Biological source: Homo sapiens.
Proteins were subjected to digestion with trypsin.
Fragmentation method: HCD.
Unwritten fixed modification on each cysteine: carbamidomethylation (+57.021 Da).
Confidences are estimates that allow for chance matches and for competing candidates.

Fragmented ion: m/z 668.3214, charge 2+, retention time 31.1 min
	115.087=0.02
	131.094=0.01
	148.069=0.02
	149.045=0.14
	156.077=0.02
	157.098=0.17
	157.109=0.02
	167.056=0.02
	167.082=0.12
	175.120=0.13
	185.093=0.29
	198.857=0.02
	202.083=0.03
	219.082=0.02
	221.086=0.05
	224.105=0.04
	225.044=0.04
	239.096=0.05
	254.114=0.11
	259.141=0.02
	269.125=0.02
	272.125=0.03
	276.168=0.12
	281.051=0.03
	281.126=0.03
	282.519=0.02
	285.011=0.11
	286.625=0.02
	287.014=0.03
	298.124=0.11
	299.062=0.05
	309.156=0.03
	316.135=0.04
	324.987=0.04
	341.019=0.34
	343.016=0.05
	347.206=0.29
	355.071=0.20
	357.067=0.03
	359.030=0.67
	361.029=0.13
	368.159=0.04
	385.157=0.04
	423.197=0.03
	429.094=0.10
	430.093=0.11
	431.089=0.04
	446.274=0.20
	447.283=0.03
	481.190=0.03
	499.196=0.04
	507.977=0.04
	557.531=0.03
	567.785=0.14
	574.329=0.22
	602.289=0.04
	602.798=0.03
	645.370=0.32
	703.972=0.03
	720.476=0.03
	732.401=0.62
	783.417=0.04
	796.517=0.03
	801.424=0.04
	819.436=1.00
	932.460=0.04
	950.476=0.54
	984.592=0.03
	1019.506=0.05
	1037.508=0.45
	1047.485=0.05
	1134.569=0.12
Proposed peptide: GGSPSMSSAQVATR, probability 99%
PTMs: none | Chemical formula: C52H90N18O21S | Theoretical neutral mass: 1334.6249 Da | Precursor error: +2.5 ppm | Intensity explained: 65% | Protein: Coiled-coil domain-containing protein 116 (CCDC116, Q8IYX3) | Position in protein: 384-397 | Taxon: Homo sapiens | Order not fixed by the main ion series: G1-S3
Annotation:
- SP-CO internal, 157.098
- y1-H2O, 157.109
- SP-H2O internal, 167.082
- y1, 175.120
- SP internal, 185.093
- b3, 202.083
- SM internal, 219.082
- SPS-H2O internal, 254.114
- y2-NH3, 259.141
- SPS internal, 272.125
- y2, 276.168
- b4-H2O, 281.126
- PSM-H2O internal, 298.124
- PSM internal, 316.135
- y3, 347.206
- b5-H2O, 368.159
- y4, 446.274
- b6-H2O, 499.196
- y11 2+, 567.785
- y5, 574.329
- y6, 645.370
- y7, 732.401
- y8-H2O, 801.424
- y8, 819.436
- y9-H2O, 932.460
- y9, 950.476
- y10-H2O, 1019.506
- y10, 1037.508
- y11, 1134.569